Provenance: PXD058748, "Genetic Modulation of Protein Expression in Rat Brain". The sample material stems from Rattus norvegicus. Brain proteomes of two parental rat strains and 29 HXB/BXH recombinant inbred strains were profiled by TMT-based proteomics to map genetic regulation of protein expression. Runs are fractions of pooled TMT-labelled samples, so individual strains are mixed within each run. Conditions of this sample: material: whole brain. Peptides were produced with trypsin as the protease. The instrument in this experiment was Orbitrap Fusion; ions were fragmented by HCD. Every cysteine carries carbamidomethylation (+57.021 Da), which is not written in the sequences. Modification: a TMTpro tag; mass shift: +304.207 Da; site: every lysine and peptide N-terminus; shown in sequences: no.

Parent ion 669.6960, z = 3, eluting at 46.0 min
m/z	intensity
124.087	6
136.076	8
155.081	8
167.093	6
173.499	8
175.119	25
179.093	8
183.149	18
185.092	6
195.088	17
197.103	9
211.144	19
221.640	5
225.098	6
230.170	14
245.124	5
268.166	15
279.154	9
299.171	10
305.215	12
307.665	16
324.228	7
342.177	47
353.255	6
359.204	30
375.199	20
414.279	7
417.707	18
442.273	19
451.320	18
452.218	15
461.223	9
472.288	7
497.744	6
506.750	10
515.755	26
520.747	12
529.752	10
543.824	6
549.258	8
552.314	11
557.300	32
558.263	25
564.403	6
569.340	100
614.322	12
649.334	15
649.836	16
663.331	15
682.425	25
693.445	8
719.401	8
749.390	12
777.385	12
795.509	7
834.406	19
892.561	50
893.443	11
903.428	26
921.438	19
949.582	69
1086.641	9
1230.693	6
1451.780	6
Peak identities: 175.119 (y1); 359.204 (y3); 472.288 (y4); 569.340 (y5); 682.425 (y6); 795.509 (y7); 892.561 (y8); 949.582 (y9); 1086.641 (y10); 543.824 (y10^2); 1230.693 (y12); 442.273 (b1); 221.640 (b1^2); 557.300 (b2); 279.154 (b2^2); 614.322 (b3); 307.665 (b3^2); 777.385 (b4); 834.406 (b5); 417.707 (b5^2); 921.438 (b6); 461.223 (b6^2); 529.752 (b7^2); 558.263 (b8^2); 663.331 (b10^2); 245.124 (y2-NH3); 342.177 (y3-NH3); 552.314 (y5-NH3); 903.428 (b6-H2O); 452.218 (b6-H2O^2); 520.747 (b7-H2O^2); 549.258 (b8-H2O^2); 414.279 (a1); 749.390 (a4); 893.443 (a6); 155.081 (int(GP)); 167.093 (int(HG-CO)); 183.149 (int(PL-CO)); 185.092 (int(PS)); 195.088 (int(HG)); 197.103 (int(SH-CO)); 211.144 (int(PL)); 225.098 (int(SH)); 268.166 (int(GPL)); 324.228 (int(PLL)); 136.076 (imm(Y)); 305.215 (whole tag)
Peptide candidates:
  HDGYGSHGPLLPLPSR, 99%
Modified residues: only the fixed ones; Mass error: +0.2 ppm; Share of listed intensity explained: 82%; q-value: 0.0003; Precursor neutral mass: 2006.066 Da